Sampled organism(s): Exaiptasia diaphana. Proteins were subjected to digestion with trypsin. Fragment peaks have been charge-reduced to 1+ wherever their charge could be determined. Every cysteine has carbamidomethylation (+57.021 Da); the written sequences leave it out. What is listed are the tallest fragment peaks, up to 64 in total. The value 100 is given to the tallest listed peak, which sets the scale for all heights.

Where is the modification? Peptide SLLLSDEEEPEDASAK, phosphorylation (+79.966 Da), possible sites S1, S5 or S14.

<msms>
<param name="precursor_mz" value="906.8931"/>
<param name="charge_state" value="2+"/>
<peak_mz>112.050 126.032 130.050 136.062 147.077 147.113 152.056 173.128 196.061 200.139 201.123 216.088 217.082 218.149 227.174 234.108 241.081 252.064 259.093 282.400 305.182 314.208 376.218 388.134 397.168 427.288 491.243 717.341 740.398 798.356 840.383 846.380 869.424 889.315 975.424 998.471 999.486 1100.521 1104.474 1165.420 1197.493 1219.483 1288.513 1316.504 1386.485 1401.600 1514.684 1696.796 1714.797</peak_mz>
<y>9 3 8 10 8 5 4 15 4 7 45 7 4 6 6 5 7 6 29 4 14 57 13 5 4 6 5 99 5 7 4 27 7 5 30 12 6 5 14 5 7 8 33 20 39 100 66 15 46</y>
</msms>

S5, not S1, is consistent with b3 at 314.208, b4 at 427.288 and y12 at 1386.485. ion(s): y7 at 717.341, y8 at 846.380 and y9 at 975.424 | fits: S5 | does not fit: S14. The modification is on S5: SLLLS[+79.9663]DEEEPEDASAK.

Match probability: 0.99
Matched peaks: 1401.600 = y13-H3PO4, 717.341 = y7, 1514.684 = y14-H3PO4, 314.208 = b3, 201.123 = b2, 1386.485 = y12, 1288.513 = y12-H3PO4, 975.424 = y9, 259.093 = int EE, 846.380 = y8, 173.128 = a2, 1104.474 = y10, 305.182 = y3, 376.218 = y4, 998.471 = b9-H3PO4, 1219.483 = y11, 869.424 = b8-H3PO4, 200.139 = y2-H2O, 241.081 = int EE-H2O, 227.174 = int LL, 218.149 = y2, 427.288 = b4, 147.113 = y1, 491.243 = y5, 388.134 = int EEE